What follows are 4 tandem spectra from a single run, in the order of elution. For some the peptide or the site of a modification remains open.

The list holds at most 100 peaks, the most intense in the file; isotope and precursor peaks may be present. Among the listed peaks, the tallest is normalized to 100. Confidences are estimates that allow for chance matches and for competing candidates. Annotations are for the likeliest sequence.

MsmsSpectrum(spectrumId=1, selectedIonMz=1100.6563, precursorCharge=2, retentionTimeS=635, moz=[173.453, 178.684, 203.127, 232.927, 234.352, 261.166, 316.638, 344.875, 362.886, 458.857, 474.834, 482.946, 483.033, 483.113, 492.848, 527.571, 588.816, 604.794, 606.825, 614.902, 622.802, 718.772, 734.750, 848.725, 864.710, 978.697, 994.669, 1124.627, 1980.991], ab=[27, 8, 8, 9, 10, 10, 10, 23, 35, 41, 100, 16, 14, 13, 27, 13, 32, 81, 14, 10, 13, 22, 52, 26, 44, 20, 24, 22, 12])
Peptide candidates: no confident match
Precursor neutral mass: 2199.298 Da

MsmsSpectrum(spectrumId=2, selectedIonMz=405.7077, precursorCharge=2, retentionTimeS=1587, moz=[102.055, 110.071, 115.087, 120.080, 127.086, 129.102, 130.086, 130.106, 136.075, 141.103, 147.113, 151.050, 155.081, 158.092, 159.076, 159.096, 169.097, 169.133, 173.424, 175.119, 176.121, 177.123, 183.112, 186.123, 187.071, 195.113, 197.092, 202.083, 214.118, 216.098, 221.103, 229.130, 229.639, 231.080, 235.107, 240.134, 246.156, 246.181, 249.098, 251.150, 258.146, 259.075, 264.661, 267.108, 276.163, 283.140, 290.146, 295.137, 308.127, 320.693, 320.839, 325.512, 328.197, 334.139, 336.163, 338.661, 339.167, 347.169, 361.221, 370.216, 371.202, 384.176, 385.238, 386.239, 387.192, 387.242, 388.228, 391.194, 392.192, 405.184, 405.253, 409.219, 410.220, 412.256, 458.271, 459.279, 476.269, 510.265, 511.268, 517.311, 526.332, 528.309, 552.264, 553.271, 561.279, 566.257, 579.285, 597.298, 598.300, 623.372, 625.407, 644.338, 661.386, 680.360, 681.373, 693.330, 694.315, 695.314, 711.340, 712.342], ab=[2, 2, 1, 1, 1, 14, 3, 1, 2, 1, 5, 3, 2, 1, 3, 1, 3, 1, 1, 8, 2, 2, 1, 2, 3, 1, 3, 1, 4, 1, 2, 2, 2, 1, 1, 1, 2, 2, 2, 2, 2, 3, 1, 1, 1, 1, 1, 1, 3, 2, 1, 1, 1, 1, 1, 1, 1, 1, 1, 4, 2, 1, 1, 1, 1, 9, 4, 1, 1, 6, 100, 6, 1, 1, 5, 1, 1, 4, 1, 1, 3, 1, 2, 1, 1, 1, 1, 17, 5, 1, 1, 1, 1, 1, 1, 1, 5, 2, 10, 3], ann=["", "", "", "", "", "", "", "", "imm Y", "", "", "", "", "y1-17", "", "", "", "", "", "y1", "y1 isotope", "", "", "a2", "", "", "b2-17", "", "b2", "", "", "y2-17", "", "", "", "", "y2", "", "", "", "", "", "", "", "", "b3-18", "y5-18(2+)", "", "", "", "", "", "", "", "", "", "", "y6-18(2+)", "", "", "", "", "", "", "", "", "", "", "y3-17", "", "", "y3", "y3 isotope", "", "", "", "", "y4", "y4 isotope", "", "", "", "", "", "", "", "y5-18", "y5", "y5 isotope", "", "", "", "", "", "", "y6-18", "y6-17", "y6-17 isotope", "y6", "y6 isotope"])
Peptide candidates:
- VNSTYAR	0.98
Modified residues: none
Precursor neutral mass: 809.401 Da

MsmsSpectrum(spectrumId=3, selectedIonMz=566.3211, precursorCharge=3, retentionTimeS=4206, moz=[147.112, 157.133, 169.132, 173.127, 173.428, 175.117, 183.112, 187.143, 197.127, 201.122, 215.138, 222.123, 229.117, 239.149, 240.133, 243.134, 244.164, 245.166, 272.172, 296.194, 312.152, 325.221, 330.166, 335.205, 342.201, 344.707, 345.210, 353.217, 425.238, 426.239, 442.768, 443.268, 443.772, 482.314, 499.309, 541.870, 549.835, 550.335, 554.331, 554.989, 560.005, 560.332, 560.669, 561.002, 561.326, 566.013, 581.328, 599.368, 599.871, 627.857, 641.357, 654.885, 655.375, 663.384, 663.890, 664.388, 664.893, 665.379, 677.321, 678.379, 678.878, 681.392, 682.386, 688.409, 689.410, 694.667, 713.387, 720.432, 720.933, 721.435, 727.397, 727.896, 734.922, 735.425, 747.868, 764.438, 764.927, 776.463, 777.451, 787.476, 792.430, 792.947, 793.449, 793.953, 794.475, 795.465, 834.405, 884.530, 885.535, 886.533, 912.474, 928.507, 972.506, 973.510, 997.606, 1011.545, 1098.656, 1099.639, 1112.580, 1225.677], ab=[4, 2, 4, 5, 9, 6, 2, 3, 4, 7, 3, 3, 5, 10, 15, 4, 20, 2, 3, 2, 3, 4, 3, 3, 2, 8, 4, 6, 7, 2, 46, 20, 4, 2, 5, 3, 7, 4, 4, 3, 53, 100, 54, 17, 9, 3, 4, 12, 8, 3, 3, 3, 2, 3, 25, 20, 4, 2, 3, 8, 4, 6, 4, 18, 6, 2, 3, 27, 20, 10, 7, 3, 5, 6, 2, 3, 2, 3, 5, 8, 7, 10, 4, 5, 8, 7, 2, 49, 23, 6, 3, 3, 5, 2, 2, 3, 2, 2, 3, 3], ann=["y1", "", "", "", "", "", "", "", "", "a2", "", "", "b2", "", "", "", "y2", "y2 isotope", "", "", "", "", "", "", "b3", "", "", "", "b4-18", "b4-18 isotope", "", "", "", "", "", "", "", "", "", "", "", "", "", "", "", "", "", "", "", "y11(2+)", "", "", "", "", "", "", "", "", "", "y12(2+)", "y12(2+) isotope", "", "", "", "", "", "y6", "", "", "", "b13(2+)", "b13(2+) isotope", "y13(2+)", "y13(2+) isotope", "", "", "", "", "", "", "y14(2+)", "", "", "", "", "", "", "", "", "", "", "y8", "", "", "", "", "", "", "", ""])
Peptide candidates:
- LDITVNLSKPEKDPK	0.90
Modified residues: none
Precursor neutral mass: 1695.941 Da
Probably mixed in: QKIEVTIPVKGNTIR [z=3] - y1 175.117, y6 688.409, y7 787.476, y8 884.530, y10 1098.656

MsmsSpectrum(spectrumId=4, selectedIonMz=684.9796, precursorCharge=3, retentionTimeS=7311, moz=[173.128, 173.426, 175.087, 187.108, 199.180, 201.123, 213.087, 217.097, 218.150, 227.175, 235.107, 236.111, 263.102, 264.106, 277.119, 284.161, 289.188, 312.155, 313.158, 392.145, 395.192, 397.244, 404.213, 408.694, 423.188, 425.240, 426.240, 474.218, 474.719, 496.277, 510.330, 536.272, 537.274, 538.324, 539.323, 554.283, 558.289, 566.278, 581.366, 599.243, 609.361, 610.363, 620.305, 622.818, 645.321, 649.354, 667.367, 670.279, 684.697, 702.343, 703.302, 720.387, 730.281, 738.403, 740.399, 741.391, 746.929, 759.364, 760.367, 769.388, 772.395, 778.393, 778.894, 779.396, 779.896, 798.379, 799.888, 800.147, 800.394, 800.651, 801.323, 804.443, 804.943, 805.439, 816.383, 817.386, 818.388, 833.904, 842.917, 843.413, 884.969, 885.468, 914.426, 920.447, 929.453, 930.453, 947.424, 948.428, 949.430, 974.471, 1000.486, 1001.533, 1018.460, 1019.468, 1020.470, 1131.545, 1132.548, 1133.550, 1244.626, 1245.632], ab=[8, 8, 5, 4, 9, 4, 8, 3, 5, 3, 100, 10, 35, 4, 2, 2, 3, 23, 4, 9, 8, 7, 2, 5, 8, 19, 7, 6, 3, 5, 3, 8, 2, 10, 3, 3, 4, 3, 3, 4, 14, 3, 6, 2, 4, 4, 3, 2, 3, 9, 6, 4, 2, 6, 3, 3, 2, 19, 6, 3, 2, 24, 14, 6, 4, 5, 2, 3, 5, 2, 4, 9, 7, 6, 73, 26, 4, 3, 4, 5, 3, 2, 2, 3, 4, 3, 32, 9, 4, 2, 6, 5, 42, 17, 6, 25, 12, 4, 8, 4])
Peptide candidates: no reliable match
Precursor neutral mass: 2051.917 Da

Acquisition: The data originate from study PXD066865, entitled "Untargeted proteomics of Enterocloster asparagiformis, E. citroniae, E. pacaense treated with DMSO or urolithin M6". Sample conditions: material: cell lysate; treatment: vehicle (DMSO); time: 4 h. Enzyme used for proteolysis: trypsin. The instrument in this experiment was Orbitrap Fusion.